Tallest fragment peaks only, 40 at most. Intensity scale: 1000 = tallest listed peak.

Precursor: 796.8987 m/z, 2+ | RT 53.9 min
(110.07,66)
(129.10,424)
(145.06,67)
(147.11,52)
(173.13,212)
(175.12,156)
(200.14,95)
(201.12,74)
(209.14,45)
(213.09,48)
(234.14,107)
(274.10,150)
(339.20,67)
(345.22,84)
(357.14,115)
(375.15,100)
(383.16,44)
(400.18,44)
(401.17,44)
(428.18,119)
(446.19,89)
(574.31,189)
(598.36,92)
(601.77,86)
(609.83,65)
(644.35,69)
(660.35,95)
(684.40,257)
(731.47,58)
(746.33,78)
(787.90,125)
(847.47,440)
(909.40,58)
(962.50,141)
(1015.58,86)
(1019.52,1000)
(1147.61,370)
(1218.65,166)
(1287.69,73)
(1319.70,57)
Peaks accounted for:
145.06,b2
175.12,y1
200.14,internal-AK
274.10,b3
345.22,y3
357.14,b4-H2O
375.15,b4
428.18,b5-H2O
446.19,b5
574.31,y10++
609.83,y11++
660.35,y12++
684.40,y6
746.33,b8
787.90,precursor-H2O++
847.47,y7
909.40,b9
962.50,y8
1019.52,y9
1147.61,y10
1218.65,y11
1319.70,y12
Proposed sequence: SGETAKGDYPLEAVR
ID confidence: high
Molecular formula: C68H109N19O25
Monoisotopic mass: 1591.7842 Da
Explained intensity: 70%
Backbone bonds with an ion: 10 of 14
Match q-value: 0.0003
Residues whose order the peaks leave open: S1-G2, P10-E12, A13-V14

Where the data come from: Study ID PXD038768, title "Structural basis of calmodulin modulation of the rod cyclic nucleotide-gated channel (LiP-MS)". Source organism: Bos taurus. Recorded for this sample: material: rod outer segment membranes. Enzyme: trypsin. The measurements used Orbitrap Exploris 480 as the mass spectrometer and HCD for fragmentation.